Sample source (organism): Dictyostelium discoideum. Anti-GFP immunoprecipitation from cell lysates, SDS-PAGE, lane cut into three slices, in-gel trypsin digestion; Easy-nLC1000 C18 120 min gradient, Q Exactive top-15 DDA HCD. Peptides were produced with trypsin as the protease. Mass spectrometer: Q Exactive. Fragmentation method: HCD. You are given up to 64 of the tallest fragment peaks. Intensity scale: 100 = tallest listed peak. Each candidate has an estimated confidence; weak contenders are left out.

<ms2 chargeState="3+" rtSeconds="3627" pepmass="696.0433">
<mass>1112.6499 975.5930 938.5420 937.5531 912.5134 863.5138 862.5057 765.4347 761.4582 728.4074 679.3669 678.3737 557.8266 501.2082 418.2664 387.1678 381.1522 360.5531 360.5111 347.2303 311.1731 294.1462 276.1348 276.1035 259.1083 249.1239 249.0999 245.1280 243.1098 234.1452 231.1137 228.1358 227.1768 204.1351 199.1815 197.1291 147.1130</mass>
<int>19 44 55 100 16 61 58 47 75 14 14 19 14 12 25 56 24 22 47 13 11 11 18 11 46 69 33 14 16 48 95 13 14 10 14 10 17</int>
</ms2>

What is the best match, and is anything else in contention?
EFQNLVDQHITPFVALSK (confidence 0.99)

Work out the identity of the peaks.
y1 = 147.1130; y2 = 234.1452; y3 = 347.2303; y4 = 418.2664; y7 = 761.4582; y8 = 862.5057; y9 = 975.5930; y10 = 1112.6499; y12 2+ = 678.3737; b2-H2O = 259.1083; b3-H2O = 387.1678; b4-H2O = 501.2082; a2 = 249.1239; internal NL = 228.1358; internal QN = 243.1098; internal PF = 245.1280; internal FQ = 276.1348; internal DQH = 381.1522; y8 isotope = 863.5138